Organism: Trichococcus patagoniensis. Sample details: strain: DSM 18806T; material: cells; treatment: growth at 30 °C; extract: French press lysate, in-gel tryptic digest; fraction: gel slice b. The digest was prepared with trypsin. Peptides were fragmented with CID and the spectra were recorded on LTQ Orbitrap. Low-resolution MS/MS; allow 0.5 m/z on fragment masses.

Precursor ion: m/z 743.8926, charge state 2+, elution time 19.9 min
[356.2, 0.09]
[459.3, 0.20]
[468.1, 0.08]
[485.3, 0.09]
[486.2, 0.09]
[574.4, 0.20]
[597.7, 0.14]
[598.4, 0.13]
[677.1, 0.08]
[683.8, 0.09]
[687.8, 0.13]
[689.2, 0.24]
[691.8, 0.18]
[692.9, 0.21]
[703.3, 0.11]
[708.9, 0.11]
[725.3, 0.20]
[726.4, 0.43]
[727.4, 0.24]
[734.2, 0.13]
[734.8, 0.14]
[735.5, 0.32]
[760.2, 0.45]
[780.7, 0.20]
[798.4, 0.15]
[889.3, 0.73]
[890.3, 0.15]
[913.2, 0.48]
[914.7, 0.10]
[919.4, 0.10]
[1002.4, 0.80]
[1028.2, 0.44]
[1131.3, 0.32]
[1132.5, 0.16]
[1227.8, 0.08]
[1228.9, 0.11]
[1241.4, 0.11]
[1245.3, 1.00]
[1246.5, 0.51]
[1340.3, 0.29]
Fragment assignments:
459.3 → y(4)
574.4 → y(5) +D
689.2 → y(6) +D
760.2 → y(7) +A
889.3 → y(8) +E
1002.4 → y(9) +L
1131.3 → y(10) +E
1245.3 → y(11) +N
356.2 → b(3) +LKN
485.3 → b(4) +E
598.4 → b(5) +L
798.4 → b(7) +EA
913.2 → b(8) +D
1028.2 → b(9) +D
1241.4 → b(11) +VN
1340.3 → b(12) +V
468.1 → b(4)-NH3
734.8 → p-H2O^2+
890.3 → y(8) isotope
Rank 1: LKNELEADDVNVK (99%)
PTMs: none
Formula: C63H107N17O24
Monoisotopic mass: 1485.7675 Da
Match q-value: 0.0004
Source protein: Aspartokinase (C8U37_105124, A0A2T5IN30)
Protein positions: 369-381
Neutral mass: 1485.771 Da